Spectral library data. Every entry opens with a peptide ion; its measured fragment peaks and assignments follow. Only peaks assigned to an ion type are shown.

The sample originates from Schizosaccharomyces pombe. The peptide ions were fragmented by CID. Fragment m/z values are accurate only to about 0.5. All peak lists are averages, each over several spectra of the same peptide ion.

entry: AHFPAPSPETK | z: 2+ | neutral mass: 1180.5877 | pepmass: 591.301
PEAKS
(192.10 27) = b2-NH3
(209.10 195) = b2
(338.20 126) = b3-H2O
(356.10 510) = b3
(357.20 63) = b3+i
(474.30 29) = y4
(496.30 28) = a5
(524.20 38) = b5
(555.80 58) = y10^2
(581.90 395) = precursor-H2O^2
(658.40 66) = y6
(659.40 25) = y6+i
(729.40 28) = y7
(730.60 17) = y7+i
(808.50 21) = y8-H2O
(826.40 999) = y8
(827.50 315) = y8+i
(934.40 45) = b9
(935.50 18) = b9+i
(973.50 380) = y9
(974.50 160) = y9+i
END
Conf.: near certain

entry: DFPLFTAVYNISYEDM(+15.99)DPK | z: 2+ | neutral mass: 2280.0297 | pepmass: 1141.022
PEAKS
(620.40 64) = b5
(721.30 64) = b6
(750.30 210) = y6
(774.40 92) = b7-H2O
(792.50 98) = b7
(873.40 132) = b8-H2O
(891.50 308) = b8
(892.40 96) = b8+i
(913.30 340) = y7
(914.40 97) = y7+i
(1000.30 999) = y8
(1001.40 325) = y8+i
(1010.20 372) = y17^2
(1036.40 103) = b9-H2O
(1037.60 70) = b9-H2O+i
(1054.40 275) = b9
(1055.50 89) = b9+i
(1113.40 165) = y9
(1168.60 55) = b10
(1227.40 532) = y10
(1228.50 165) = y10+i
(1263.60 109) = b11-H2O
(1264.50 137) = b11-NH3
(1265.60 66) = b11-NH3+i
(1281.50 582) = b11
(1282.60 261) = b11+i
(1350.50 81) = b12-H2O
(1351.60 95) = b12-NH3
(1368.50 164) = b12
(1369.50 96) = b12+i
(1372.60 55) = y11-H2O
(1390.50 774) = y11
(1391.50 332) = y11+i
(1489.60 272) = y12
(1490.50 129) = y12+i
(1531.60 65) = b13
(1560.60 193) = y13
(1661.60 262) = y14
(1662.70 94) = y14+i
(1808.70 63) = y15
(1809.70 69) = y15+i
(1905.60 59) = b16-NH3
(1922.70 148) = b16
(1923.60 111) = b16+i
END
Conf.: near certain

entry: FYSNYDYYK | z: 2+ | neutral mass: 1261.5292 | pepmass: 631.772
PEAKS
(283.10 241) = a2
(311.10 178) = b2
(398.20 37) = b3
(473.30 64) = y3
(558.20 41) = y8^2
(570.30 46) = y4-H2O
(588.30 84) = y4
(589.40 19) = y4+i
(622.90 816) = precursor-H2O^2
(658.30 23) = b5-NH3
(751.30 80) = y5
(752.30 25) = y5+i
(772.20 23) = b6-H2O
(790.30 28) = b6
(865.40 101) = y6
(866.30 31) = y6+i
(934.40 74) = y7-H2O
(952.30 999) = y7
(1115.40 42) = y8
(1116.40 23) = b8
END
Conf.: near certain

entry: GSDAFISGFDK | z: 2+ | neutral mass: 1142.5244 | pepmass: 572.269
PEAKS
(242.10 56) = b3-H2O
(260.20 54) = b3
(262.20 73) = y2
(303.20 65) = a4
(331.20 158) = b4
(409.30 75) = y3
(460.20 197) = b5-H2O
(466.30 472) = y4
(478.20 322) = b5
(536.30 128) = y5-NH3
(553.30 999) = y5
(554.30 266) = y5+i
(563.30 811) = precursor-H2O^2
(591.30 295) = b6
(660.30 123) = b7-H2O
(666.30 941) = y6
(667.40 99) = y6+i
(678.20 278) = b7
(813.40 827) = y7
(814.50 104) = y7+i
(864.30 56) = b9-H2O
(882.30 103) = b9
(884.50 139) = y8
(997.50 83) = b10
(999.50 125) = y9
END
Conf.: near certain

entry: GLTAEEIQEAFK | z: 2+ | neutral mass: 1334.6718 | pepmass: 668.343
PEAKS
(272.20 51) = b3
(294.20 179) = y2
(325.30 60) = b4-H2O
(365.30 99) = y3
(454.20 83) = b5-H2O
(472.30 67) = b5
(494.30 355) = y4
(574.50 153) = y10-H2O^2
(583.40 312) = y10^2
(601.30 94) = b6
(622.30 349) = y5
(640.00 48) = y11^2
(659.40 999) = precursor-H2O^2
(696.40 111) = b7-H2O
(714.40 181) = b7
(735.40 234) = y6
(824.40 88) = b8-H2O
(842.50 206) = b8
(864.50 383) = y7
(865.50 59) = y7+i
(971.40 114) = b9
(993.50 333) = y8
(1042.50 333) = b10
(1043.50 53) = b10+i
(1064.60 155) = y9
(1165.50 61) = y10
(1171.50 128) = b11-H2O
(1189.50 356) = b11
(1190.60 67) = b11+i
END
Conf.: near certain

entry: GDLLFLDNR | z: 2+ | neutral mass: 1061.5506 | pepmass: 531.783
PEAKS
(286.10 121) = b3
(289.20 101) = y2
(371.20 130) = a4
(381.20 88) = b4-H2O
(399.30 237) = b4
(404.20 304) = y3
(517.30 525) = y4
(518.40 61) = y4+i
(522.70 372) = precursor-H2O^2
(546.30 227) = b5
(659.40 231) = b6
(660.30 32) = b6+i
(664.40 999) = y5
(665.30 65) = y5+i
(774.40 63) = b7
(777.40 164) = y6
(778.40 26) = y6+i
END
Conf.: near certain